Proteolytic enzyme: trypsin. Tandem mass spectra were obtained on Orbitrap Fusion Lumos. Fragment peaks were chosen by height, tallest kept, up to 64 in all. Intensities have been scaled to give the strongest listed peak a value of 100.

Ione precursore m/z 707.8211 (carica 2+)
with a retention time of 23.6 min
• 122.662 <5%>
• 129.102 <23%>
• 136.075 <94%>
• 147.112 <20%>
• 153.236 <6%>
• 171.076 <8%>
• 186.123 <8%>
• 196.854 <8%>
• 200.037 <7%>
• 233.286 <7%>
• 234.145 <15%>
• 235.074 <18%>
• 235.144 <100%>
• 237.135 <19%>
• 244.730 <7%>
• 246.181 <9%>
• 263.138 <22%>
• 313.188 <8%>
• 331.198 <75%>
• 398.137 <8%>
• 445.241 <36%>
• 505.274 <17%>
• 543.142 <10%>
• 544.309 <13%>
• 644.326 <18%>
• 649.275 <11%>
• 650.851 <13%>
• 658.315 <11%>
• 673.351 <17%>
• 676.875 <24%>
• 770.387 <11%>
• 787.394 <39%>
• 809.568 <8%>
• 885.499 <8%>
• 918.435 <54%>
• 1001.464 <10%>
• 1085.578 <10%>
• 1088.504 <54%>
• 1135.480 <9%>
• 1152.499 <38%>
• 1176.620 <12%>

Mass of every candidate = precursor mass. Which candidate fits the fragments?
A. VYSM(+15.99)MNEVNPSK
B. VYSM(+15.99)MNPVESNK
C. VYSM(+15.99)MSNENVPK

The peptide is VYSM(+15.99)MNEVNPSK (A). b and y ions matched to peaks: 10 for A, 6 for B and 5 for C.

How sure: firm, 98%
Peak identities: 235.14 = a2, 136.08 = imm. Y, 331.20 = y3, 1088.50 = y10-CH4SO, 918.44 = y8, 787.39 = y7, 1152.50 = y10, 445.24 = y4, 129.10 = y1-H2O, 263.14 = b2, 147.11 = y1, 235.07 = internal-SM(+15.99), 673.35 = y6, 234.15 = y2, 544.31 = y5, 649.28 = y11-H2O^2+, 1135.48 = y10-NH3, 398.14 = internal-YSM(+15.99), 313.19 = y3-H2O